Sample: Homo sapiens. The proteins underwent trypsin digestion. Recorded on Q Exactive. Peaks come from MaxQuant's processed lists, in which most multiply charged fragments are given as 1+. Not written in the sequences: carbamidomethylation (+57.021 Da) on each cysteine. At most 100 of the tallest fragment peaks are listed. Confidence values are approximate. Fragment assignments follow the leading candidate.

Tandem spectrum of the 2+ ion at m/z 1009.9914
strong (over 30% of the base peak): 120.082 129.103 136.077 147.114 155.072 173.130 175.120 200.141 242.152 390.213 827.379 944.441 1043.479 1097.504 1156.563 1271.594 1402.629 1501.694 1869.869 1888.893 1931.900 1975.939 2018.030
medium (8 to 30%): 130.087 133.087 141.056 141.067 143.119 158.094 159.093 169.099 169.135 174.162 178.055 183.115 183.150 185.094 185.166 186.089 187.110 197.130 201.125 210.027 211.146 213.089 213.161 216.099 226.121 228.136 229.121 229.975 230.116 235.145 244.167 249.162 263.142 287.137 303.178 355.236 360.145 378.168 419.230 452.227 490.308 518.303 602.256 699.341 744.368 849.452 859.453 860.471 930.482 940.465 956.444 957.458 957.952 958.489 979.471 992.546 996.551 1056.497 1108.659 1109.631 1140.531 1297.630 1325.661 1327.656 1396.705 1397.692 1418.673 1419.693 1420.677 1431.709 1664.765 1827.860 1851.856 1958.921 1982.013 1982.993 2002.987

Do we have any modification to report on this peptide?
No, there is none to report.

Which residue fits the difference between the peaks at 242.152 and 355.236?
The two peaks differ by 113.084; this matches leucine or isoleucine (L/I), residue mass 113.084.

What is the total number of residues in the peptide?
Peptide length = 18 residues.

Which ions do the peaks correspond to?
136.077	Imm-Y
175.120	y1+
242.152	b3+
1402.629	y12+
1501.694	y13+
1156.563	y10+
1271.594	y11+
1043.479	y9+
1664.765	y14+
355.236	b4+
1827.860	b17-NH3+
518.303	b5+
158.094	y1-NH3+
490.308	a5+
699.341	y6+
956.444	y8+

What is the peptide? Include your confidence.
AAVLYVMDLSEQCGHGLR
Certainty: 99%

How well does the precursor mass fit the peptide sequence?
Error -1.5 ppm vs. calculated m/z 1009.9930.

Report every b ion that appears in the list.
b3, b4 and b5.

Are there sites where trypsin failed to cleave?
None present.

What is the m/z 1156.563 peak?
m/z 1156.563 = y10+; the last 10 residues (LSEQCGHGLR), charge 1+.